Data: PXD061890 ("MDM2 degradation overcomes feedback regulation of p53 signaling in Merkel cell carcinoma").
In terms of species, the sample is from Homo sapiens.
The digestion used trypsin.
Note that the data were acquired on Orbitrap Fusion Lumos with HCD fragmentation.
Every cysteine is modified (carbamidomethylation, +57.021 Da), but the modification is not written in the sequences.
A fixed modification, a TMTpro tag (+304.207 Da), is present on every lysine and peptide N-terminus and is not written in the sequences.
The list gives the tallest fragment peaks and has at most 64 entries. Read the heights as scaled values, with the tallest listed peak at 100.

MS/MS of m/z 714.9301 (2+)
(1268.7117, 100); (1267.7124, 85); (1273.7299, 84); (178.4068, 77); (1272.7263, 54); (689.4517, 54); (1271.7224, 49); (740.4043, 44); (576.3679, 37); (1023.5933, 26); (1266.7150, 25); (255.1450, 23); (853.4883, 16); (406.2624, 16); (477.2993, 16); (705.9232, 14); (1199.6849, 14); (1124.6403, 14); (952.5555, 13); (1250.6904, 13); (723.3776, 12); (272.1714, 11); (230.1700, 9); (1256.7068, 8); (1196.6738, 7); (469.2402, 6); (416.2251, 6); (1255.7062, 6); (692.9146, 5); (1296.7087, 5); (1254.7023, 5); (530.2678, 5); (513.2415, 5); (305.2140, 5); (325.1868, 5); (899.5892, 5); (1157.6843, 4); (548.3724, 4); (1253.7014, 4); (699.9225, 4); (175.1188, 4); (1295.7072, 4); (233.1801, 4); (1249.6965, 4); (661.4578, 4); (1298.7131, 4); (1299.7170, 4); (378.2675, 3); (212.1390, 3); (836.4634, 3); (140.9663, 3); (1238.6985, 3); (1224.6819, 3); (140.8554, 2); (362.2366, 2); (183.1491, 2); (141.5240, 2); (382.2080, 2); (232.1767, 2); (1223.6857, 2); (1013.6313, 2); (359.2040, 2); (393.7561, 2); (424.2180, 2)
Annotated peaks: 175.1188 [y(1) +R], 272.1714 [y(2) +P], 359.2040 [y(3) +S], 416.2251 [y(4) +G], 530.2678 [y(5) +N], 740.4043 [y(7) +PI], 853.4883 [y(8) +I], 952.5555 [y(9) +V], 1023.5933 [y(10) +A], 406.2624 [b(1) +T], 477.2993 [b(2) +A], 576.3679 [b(3) +V], 689.4517 [b(4) +I], 899.5892 [b(6) +PI], 1013.6313 [b(7) +N], 1157.6843 [b(9) +GS], 255.1450 [y(2)-NH3], 513.2415 [y(5)-NH3], 723.3776 [y(7)-NH3], 836.4634 [y(8)-NH3], 378.2675 [a(1)], 548.3724 [a(3)], 661.4578 [a(4)], 705.9232 [p-H2O^2], 325.1868 [int(PIN)], 382.2080 [int(PING)], 469.2402 [int(PINGS)], 305.2140 [cleaved tag]
Top candidate: TAVIPINGSPR
Probability correct: 99%
Alternative assignments: nothing close
Molecular formula: C57[13C]7H110N16[15N]2O18 | Intensity explained: 36% | Bond coverage: 9 of 10 | Taxon: Homo sapiens | Neutral mass: 1427.846 Da | Order not fixed by the main ion series: P5-I6